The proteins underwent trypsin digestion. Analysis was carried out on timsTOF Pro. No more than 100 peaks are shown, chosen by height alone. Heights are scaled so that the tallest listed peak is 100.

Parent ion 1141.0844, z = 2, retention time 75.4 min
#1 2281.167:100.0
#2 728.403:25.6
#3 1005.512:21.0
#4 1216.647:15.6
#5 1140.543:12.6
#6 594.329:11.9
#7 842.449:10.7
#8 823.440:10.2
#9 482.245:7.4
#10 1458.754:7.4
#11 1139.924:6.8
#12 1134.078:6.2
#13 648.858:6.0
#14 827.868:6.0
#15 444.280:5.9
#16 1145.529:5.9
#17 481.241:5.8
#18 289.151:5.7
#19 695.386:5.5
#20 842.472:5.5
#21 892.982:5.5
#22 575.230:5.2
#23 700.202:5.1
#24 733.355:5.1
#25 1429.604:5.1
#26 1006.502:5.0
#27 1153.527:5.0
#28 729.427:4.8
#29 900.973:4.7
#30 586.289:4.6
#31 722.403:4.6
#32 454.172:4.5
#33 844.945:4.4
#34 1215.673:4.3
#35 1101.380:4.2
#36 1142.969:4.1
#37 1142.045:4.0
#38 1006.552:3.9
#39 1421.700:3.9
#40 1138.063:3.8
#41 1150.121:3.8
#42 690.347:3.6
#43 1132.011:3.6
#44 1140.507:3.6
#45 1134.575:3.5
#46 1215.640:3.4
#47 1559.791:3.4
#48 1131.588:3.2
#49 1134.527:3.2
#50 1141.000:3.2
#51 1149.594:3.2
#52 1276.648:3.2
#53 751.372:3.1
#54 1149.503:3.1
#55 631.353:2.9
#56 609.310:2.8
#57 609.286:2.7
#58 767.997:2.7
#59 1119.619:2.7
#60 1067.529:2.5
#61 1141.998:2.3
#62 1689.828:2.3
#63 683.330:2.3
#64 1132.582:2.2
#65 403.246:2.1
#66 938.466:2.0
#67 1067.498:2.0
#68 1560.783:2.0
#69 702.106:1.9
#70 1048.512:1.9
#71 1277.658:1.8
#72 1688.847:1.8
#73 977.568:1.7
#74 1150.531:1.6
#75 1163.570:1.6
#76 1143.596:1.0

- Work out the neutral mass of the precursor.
  M = (m/z − 1.00728) × 2 = 2280.154 Da.

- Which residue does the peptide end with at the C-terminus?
  R, arginine.

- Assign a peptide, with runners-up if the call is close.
  GYIFIQTDQPIYNPTQQVR (confident)

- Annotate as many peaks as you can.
  b4 (481.241), b5 (594.329), y5 (631.353), y6 (728.403), b7 (823.440), y7 (842.449), y15++ (900.973), b8 (938.466), y8 (1005.512), b9-H2O (1048.512), b10 (1163.570), y10 (1215.640), b11 (1276.648), b11 M+1 (1277.658), b12-H2O (1421.700), y12 (1458.754), y13 (1559.791), y13 M+1 (1560.783), p (2281.167)

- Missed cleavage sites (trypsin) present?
  Zero missed sites.

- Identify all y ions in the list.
  y5, y6, y7, y8, y10, y12, y13 and y15.